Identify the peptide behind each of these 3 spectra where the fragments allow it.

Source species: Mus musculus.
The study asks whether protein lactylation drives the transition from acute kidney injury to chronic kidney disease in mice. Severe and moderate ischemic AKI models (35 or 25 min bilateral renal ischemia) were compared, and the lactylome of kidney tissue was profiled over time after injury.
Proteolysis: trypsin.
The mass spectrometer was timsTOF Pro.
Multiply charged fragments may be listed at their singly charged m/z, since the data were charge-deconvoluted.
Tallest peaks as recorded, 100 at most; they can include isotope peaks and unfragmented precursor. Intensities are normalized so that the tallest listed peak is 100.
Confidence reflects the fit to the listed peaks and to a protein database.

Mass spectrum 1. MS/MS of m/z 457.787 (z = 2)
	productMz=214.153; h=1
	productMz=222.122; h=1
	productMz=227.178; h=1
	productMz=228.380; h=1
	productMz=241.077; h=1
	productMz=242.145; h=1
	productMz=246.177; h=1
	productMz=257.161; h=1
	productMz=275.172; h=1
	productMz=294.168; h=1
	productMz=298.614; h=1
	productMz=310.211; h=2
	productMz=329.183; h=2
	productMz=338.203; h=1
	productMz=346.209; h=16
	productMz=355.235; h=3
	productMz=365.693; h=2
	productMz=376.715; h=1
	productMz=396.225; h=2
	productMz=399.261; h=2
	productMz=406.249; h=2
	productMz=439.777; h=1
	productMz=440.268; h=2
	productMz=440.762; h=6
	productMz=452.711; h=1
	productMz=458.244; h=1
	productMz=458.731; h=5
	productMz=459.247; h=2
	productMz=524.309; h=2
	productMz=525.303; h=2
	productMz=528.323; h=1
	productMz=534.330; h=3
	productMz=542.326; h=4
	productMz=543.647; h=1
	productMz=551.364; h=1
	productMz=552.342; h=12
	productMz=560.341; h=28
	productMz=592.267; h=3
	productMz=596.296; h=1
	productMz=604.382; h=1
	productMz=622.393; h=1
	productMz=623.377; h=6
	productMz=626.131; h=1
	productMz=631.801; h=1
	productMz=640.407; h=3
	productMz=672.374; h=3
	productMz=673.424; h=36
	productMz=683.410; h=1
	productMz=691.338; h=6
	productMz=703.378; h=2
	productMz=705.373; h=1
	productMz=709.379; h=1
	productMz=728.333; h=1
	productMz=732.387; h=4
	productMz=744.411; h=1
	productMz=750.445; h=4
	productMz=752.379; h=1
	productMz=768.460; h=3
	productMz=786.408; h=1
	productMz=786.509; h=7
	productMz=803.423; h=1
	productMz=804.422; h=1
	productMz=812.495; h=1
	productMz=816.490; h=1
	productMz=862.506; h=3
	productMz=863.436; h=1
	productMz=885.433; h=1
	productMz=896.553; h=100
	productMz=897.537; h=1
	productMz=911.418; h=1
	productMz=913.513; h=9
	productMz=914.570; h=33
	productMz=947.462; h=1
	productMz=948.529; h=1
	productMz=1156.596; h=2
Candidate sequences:
* QLIK(+86.04)AQK (prob. 90%)
Formula: C41H75N11O12
Calculated monoisotopic mass: 913.5597 Da
Annotated peaks: 275.172 y2; 346.209 y3; 560.341 y4; 673.424 y5; 786.509 y6; 355.235 b3; 640.407 b5; 768.460 b6; 257.161 y2-H2O; 329.183 y3-NH3; 338.203 b3-NH3; 552.342 b4-NH3; 622.393 b5-H2O; 623.377 b5-NH3; 750.445 b6-H2O; 214.153 a2; 914.570 precursor; 399.261 int(IK(+86.04)A)

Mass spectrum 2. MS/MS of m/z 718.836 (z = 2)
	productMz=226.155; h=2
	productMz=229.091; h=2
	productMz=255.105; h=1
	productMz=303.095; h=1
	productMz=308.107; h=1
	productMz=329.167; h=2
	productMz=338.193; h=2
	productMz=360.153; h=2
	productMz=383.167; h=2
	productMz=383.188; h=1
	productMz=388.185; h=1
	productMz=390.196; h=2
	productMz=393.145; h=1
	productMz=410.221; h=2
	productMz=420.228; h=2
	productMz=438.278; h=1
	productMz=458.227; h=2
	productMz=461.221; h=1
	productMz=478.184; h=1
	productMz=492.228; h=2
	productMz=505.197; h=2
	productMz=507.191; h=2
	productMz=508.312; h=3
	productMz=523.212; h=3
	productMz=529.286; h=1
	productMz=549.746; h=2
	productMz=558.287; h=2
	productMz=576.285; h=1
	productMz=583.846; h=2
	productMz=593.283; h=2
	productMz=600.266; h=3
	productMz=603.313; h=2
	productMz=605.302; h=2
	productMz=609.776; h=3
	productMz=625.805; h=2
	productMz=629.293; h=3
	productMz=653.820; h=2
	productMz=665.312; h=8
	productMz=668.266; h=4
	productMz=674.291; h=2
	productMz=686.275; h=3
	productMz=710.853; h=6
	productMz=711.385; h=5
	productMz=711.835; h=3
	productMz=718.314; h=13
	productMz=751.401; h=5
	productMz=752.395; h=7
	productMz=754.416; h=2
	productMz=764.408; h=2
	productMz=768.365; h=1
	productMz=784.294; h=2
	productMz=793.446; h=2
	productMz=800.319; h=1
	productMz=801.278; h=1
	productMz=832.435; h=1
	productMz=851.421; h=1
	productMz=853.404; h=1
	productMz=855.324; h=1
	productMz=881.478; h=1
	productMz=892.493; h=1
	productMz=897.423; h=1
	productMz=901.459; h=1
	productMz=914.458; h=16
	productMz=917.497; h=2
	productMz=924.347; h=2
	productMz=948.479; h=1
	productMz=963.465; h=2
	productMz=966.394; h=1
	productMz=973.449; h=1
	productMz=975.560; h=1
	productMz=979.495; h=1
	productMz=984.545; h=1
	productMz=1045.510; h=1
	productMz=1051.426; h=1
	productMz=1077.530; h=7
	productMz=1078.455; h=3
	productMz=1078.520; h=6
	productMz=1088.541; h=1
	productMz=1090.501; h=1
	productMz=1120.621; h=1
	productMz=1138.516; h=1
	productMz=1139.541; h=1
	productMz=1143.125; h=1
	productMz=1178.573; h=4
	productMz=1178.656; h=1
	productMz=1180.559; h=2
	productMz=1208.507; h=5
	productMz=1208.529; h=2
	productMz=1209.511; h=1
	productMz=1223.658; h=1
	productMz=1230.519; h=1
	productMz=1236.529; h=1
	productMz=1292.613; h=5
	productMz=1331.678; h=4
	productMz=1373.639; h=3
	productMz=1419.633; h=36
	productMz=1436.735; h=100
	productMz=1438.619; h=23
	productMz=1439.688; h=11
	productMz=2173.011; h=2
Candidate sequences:
* SGNTYYNEK(+86.04)FK (prob. 35%)
* SGNTYYNEKFK(+86.04) (prob. 5%)
Annotated peaks (first sequence): 508.312 y3; 751.401 y5; 914.458 y6; 1077.530 y7; 1178.573 y8; 1292.613 y9; 360.153 b4; 523.212 b5; 686.275 b6; 800.319 b7; 897.423 y6-NH3; 505.197 b5-H2O; 668.266 b6-H2O

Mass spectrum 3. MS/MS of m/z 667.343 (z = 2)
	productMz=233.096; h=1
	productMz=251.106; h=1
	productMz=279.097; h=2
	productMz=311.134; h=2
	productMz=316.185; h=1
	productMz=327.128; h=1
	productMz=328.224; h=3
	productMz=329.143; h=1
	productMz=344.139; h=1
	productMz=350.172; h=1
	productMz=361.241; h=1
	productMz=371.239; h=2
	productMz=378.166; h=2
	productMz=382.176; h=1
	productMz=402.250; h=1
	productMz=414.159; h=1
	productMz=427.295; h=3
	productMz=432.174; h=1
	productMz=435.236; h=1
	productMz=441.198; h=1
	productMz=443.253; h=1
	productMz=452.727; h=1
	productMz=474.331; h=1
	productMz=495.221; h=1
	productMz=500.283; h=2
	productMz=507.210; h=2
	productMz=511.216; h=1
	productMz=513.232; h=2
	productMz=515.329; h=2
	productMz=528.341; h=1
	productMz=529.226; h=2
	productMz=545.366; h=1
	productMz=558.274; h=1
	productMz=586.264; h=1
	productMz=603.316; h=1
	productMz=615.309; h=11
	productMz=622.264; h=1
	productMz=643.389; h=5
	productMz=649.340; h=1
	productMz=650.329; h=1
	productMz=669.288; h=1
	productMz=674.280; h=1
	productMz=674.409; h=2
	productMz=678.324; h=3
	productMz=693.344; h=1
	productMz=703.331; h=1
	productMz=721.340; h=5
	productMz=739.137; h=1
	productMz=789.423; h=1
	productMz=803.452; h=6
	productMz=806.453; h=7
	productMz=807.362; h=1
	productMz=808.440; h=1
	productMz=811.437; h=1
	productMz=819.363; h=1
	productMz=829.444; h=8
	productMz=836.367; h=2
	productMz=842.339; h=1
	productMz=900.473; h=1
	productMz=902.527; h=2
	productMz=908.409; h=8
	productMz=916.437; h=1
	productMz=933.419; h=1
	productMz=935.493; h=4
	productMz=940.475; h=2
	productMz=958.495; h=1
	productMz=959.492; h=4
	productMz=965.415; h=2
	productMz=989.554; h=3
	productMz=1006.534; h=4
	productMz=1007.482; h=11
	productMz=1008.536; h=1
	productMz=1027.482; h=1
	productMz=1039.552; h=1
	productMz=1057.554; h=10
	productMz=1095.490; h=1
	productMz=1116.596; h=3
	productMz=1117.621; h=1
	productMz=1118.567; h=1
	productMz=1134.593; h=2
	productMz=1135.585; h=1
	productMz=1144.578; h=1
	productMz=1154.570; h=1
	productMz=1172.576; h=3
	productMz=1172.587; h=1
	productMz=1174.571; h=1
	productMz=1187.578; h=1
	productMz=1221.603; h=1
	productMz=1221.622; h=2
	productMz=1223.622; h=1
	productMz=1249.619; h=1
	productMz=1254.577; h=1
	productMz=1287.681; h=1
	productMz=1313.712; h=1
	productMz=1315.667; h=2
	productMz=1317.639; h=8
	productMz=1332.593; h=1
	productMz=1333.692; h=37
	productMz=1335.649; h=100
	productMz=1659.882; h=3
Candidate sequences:
* ESQSVEEALK(+86.04)K (prob. 25%)
* ESQSVEEALKK(+86.04) (prob. 10%)
Annotated peaks (first sequence): 361.241 y2; 474.331 y3; 545.366 y4; 674.409 y5; 803.452 y6; 902.527 y7; 989.554 y8; 1117.621 y9; 432.174 b4; 1187.578 b10; 528.341 y4-NH3; 443.253 y7-NH3++; 327.128 b3-H2O; 414.159 b4-H2O; 513.232 b5-H2O; 1333.692 precursor